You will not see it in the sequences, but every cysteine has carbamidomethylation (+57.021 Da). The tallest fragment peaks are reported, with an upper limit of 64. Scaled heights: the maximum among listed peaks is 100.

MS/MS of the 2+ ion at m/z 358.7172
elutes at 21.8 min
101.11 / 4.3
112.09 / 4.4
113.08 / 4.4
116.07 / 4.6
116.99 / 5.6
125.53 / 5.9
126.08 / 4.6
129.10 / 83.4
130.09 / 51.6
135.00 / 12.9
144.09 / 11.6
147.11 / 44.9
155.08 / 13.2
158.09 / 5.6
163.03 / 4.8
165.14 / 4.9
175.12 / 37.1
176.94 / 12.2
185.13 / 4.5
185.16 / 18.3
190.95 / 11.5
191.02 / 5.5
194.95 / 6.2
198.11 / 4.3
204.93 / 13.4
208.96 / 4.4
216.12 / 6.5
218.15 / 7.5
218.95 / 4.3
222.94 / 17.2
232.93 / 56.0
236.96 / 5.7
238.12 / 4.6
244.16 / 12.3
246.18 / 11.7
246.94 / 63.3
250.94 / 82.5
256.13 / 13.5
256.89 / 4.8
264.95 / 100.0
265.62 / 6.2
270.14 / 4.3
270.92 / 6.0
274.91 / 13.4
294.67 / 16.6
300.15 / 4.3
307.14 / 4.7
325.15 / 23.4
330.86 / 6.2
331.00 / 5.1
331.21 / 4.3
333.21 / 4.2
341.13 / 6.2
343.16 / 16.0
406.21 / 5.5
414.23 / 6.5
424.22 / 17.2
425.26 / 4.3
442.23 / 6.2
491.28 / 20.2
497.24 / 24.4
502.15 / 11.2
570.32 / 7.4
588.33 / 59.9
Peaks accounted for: 147.11 y1 | 246.18 y2 | 333.21 y3 | 491.28 y5 | 588.33 y6 | 294.67 y6^2 | 570.32 b6 | 129.10 y1-H2O | 130.09 y1-NH3 | 101.11 a1 | 238.12 int(PGT-H2O) | 256.13 int(PGT) | 343.16 int(PGTS) | 442.23 int(PGTSV)
Likeliest peptide: KPGTSVK
P(correct): 98%
Other possibilities: none
Chemical formula: C31H57N9O10
Explained intensity: 33%
Bond coverage: 5 of 6
Protein: Immunoglobulin heavy variable 1-58 (IGHV1-58, A0A0C4DH39)
Protein positions: 32-38
Organism: Homo sapiens
Measured neutral mass: 715.420 Da
Order taken from the database: G3-T4

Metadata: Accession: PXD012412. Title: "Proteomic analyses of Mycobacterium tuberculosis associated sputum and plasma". Species listed for the study: Mycobacterium tuberculosis and Homo sapiens. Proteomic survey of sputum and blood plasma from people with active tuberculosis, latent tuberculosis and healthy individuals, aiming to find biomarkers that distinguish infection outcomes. Sample details: material: blood plasma; extract: FASP tryptic digest. Enzymatic digestion was performed using trypsin. Run on Q Exactive, fragmented with HCD.